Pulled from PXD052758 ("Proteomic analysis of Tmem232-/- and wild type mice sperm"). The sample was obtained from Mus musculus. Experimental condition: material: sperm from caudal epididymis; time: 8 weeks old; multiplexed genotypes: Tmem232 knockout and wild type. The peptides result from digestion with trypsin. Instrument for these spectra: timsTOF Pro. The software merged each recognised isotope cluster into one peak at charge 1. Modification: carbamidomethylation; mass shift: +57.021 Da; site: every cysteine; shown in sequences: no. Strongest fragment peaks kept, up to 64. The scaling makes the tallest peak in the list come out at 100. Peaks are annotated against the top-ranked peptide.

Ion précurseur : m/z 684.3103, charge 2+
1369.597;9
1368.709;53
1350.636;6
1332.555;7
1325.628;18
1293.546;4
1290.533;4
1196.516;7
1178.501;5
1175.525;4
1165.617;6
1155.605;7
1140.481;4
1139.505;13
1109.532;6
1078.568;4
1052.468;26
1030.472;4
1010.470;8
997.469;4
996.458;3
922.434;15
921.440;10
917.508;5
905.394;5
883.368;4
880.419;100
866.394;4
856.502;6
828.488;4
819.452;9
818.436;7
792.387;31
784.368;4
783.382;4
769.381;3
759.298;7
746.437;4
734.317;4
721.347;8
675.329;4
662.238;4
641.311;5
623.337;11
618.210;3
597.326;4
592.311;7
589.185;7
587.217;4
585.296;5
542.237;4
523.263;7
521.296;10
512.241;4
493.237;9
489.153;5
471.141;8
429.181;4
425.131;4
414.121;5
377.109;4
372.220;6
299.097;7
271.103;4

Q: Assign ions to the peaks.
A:
y4: 493.237
y5 +V: 592.311
y6 +E: 721.347
y7 +A: 792.387
y8 +E: 921.440
y9 +M: 1052.468
y10 +S: 1139.505
b4-18: 429.181

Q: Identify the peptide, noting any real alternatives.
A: LDSMEAEVMNTK, 0.99

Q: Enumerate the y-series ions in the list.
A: y4, y5, y6, y7, y8, y9 and y10.

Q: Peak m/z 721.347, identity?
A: Ion: y6. m/z: 721.347. Corresponds to the last 6 residues (EVMNTK), charge 1+.

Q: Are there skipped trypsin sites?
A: Missed cleavages: none.

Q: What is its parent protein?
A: Outer dynein arm-docking complex subunit 3 (ODAD3, Q8BSN3), residues 244 to 255.